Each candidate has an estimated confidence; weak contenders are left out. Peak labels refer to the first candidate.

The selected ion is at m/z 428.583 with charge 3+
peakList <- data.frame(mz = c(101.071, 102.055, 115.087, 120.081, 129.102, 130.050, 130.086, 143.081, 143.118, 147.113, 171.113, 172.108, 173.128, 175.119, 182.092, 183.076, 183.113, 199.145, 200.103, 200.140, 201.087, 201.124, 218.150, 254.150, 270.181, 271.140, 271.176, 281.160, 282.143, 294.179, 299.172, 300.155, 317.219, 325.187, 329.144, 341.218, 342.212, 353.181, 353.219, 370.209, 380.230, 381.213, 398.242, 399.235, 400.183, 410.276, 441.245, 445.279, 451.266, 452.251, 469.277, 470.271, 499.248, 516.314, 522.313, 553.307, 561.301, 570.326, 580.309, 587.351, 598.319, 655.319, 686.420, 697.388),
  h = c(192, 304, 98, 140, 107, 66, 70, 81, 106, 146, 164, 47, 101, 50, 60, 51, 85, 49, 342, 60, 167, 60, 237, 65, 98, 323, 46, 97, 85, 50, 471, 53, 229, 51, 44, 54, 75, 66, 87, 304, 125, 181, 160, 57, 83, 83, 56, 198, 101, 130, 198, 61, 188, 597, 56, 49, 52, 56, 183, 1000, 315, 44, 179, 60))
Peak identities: 147.113 y1; 218.150 y2; 317.219 y3; 445.279 y4; 516.314 y5; 587.351 y6; 294.179 y6^2; 686.420 y7; 200.103 b2; 299.172 b3; 398.242 b4; 469.277 b5; 598.319 b6; 697.388 b7; 129.102 y1-H2O; 130.086 y1-NH3; 200.140 y2-H2O; 201.124 y2-NH3; 570.326 y6-NH3; 182.092 b2-H2O; 183.076 b2-NH3; 281.160 b3-H2O; 282.143 b3-NH3; 380.230 b4-H2O; 381.213 b4-NH3; 451.266 b5-H2O; 452.251 b5-NH3; 580.309 b6-H2O; 101.071 a1; 172.108 a2; 271.176 a3; 115.087 internal AA-CO; 143.081 internal AA; 143.118 internal AV-CO; 171.113 internal AV; 199.145 internal VV; 201.087 internal AE; 270.181 internal AVV; 271.140 internal AAQ; 300.155 internal VAE; 341.218 internal AVVA; 370.209 internal VAAQ; 102.055 immonium E
Top hit: QAVVAEVAAQVAK (prob. 0.99)
Modified residues: none | Elemental formula: C56H98N16O18 | Calculated monoisotopic mass: 1282.7245 Da | Share of listed intensity explained: 83% | Backbone bonds with an ion: 11 of 12 | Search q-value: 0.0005 | From protein: Large ribosomal subunit protein uL10 (rplJ, Q2SU17) | Residues: 9-21 | Protein's organism: Burkholderia thailandensis | Precursor neutral mass: 1282.727 Da | Order taken from the database: Q1-A2

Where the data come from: Organisms in this study: Homo sapiens and Burkholderia thailandensis. The study applies BONCAT labelling (azidonorleucine incorporated through an engineered methionyl-tRNA synthetase, then biotin click chemistry and streptavidin enrichment) to Burkholderia thailandensis. It profiles the bacterial proteome during infection of A549 human lung epithelial cells and compares it with bacterial monoculture in LB. Input lysates and enriched eluates were analysed, with three biological replicates per condition for the quantitative comparison. Experimental condition: extract: total lysate (input); fraction: gel band 9. The sample was digested using trypsin. Instrument used: Q Exactive.